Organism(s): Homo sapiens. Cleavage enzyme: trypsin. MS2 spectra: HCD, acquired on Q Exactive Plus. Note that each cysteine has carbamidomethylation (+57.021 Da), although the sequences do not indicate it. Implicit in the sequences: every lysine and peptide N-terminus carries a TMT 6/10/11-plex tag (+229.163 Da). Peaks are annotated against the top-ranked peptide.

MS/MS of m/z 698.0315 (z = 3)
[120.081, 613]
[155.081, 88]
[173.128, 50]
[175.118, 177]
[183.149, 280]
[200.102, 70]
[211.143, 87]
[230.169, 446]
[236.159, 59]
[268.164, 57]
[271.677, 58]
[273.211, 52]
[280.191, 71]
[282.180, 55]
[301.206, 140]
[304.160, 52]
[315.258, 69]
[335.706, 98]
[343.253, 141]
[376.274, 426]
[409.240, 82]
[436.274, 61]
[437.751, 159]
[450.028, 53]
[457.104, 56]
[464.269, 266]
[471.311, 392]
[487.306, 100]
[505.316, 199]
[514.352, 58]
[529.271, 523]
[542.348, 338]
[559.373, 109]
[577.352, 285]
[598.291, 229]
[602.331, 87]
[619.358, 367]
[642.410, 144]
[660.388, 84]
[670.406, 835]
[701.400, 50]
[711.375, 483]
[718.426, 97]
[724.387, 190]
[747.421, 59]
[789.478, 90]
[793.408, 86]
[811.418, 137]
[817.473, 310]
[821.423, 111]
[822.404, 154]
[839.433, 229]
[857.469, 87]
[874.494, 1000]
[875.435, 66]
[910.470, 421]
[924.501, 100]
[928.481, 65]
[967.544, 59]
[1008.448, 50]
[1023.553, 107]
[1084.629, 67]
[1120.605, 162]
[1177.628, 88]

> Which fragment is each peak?
175.118 = y1 +R, 304.160 = y2 +E, 529.271 = y4 +PQ, 1008.448 = y8, 343.253 = b1 +I, 471.311 = b2 +Q, 542.348 = b3 +A, 670.406 = b4 +Q, 817.473 = b5 +F, 874.494 = b6 +G, 1084.629 = b8 +PL, 598.291 = y5-H3PO4, 711.375 = y6-H3PO4, 839.433 = y7-H3PO4, 910.470 = y8-H3PO4, 1023.553 = y9-H3PO4, 1120.605 = y10-H3PO4, 1177.628 = y11-H3PO4, 857.469 = b6-NH3, 315.258 = a1, 514.352 = a3, 642.410 = a4, 789.478 = a5, 155.081 = internal GP, 183.149 = internal PL-CO, 200.102 = internal QA, 211.143 = internal PL, 268.164 = internal GPL, 282.180 = internal PLA, 120.081 = F immonium, 230.169 = whole tag

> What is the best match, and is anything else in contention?
IQAQFGPLAQLS(ph)PQER
Est. probability: 99%

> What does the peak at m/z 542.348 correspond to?
At m/z 542.348: b3, corresponding to the first 3 residues (IQA), charge 1+.